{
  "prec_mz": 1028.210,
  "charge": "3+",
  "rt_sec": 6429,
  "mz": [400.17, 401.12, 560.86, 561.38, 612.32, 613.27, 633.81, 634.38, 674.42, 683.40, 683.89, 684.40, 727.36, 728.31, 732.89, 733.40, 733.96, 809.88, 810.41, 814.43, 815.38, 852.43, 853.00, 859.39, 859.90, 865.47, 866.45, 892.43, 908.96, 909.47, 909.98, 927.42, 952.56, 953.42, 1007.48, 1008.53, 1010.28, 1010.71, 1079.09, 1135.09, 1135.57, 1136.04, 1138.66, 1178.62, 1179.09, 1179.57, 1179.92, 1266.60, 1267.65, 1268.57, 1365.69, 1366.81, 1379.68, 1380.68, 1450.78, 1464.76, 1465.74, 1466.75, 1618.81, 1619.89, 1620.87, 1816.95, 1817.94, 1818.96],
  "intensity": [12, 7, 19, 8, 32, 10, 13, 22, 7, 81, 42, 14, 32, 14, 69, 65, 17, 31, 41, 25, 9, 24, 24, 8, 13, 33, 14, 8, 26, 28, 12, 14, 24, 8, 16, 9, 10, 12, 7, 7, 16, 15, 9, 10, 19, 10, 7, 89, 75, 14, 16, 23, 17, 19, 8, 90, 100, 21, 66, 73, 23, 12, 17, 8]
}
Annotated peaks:
mz,ion
400.17,y3+
612.32,y5+
727.36,y6+
814.43,y7+
927.42,y8+
1379.68,y12+
1450.78,y13+
1618.81,y15+
810.41,y15++
859.90,y16++
865.47,b5+
952.56,b6+
1138.66,b7+
1365.69,b9+
683.40,b9++
1464.76,b10+
732.89,b10++
852.43,b13++
1135.57,b18++
1179.09,b19++
633.81,y11++ or b8++
908.96,y17++ or b14++
1266.60,y11+ or b8+
1816.95,y17+ or b14+
613.27,y5+ M+1
728.31,y6+ M+1
815.38,y7+ M+1
866.45,b5+ M+1
953.42,b6+ M+1
1465.74,b10+ M+1
1619.89,y15+ M+1
Proposed sequence: [TMTpro]-DQFGLSWQVVPAALPELLSDPDPQR (secure, 99%)
Modifications: a TMTpro tag on the N-terminus
Chemical formula: C134[13C]7H217N33[15N]2O42
Share of listed intensity explained: 62%
Source protein: 3-demethylubiquinone-9 3-methyltransferase (KY5_0286, A0A291Q1D8)
Location: 107-131
Residues the ladder does not order: D1-L5, Q8-V9, P11-A12, L14-L17, P21-D22, P23-R25

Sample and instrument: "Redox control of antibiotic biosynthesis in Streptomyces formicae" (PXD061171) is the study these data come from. Organism of origin: Streptomyces formicae. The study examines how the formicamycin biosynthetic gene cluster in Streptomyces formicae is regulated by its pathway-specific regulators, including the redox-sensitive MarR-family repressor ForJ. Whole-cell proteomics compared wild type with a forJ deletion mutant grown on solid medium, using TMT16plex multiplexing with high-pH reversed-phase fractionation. Experimental condition: material: whole-cell biomass; medium: SFM agar; time: 5 days growth. enzyme=trypsin. Run on Orbitrap Eclipse, fragmented with CID. Fragment tolerance: 0.5 m/z.